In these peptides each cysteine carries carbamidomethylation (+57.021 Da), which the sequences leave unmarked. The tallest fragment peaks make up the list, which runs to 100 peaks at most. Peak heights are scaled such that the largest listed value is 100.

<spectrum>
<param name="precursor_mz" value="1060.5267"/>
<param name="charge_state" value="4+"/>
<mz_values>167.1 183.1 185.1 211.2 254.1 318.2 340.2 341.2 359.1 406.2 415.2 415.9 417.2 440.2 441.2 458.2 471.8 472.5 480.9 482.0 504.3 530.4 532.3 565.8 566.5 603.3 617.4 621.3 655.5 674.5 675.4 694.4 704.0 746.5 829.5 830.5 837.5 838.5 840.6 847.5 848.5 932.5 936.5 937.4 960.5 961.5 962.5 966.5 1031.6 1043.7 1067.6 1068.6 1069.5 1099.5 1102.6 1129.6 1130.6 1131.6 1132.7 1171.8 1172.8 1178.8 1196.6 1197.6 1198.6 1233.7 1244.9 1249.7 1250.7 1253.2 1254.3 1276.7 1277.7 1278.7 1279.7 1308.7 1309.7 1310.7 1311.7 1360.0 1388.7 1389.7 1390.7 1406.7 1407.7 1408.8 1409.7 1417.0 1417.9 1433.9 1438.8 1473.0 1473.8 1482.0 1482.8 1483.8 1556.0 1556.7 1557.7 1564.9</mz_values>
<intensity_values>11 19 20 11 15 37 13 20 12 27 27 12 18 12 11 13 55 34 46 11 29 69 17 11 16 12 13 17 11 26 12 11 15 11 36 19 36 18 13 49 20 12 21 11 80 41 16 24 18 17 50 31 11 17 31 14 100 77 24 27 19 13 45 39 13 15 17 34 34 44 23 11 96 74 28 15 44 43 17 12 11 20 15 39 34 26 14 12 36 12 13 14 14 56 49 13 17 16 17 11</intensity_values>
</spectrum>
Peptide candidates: {"R(+10)YSDLTTLVAFPSSSVYPTK(+8)DEENNPLETEYGLSVYK(+8)": 0.99}
Modifications: a heavy SILAC label on R1, a heavy SILAC label on K20 and a heavy SILAC label on K37
Molecular formula: C171[13C]18H286N36[15N]8O65
Mass error: -0.4 ppm
Explained intensity: 54%
Cleavages seen: 18 of 36
Organism: Homo sapiens
Stretches of unproven order: R1-D4, L5-T7, P12-V16, P18-N25, S34-V35, Y36-K37
Fragment ions: 318.2: y(2)+, 504.3: y(4)+, 617.4: y(5)+, 674.5: y(6)+, 837.5: y(7)+, 966.5: y(8)+, 1067.6: y(9)+, 1196.6: y(10)+, 1309.7: y(11)+, 655.5: y(11)++, 1406.7: y(12)+, 704.0: y(12)++, 1171.8: y(20)++, 1253.2: y(21)++, 1482.0: y(26)++, 532.3: b(4)+, 847.5: b(7)+, 960.5: b(8)+, 480.9: b(8)++, 530.4: b(9)++, 1130.6: b(10)+, 565.8: b(10)++, 1277.7: b(11)+, 932.5: a(8)+, 417.2: b(3)+ or y(3)+, 1389.7: y(24)++ or y(12)-NH3+, 675.4: y(6)+ isotope, 838.5: y(7)+ isotope, 848.5: b(7)+ isotope, 961.5: b(8)+ isotope, 1068.6: y(9)+ isotope, 1131.6: b(10)+ isotope, 1197.6: y(10)+ isotope, 1278.7: b(11)+ isotope, 1310.7: y(11)+ isotope, 1407.7: y(12)+ isotope

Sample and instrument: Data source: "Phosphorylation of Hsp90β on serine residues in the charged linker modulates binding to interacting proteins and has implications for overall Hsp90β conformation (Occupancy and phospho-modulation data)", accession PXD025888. Source species: Homo sapiens. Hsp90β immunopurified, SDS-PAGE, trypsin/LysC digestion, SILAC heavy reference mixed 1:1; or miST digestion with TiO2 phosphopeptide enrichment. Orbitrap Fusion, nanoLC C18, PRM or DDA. Acquisition instrument: Orbitrap Fusion. Fragment m/z values are accurate only to about 0.5.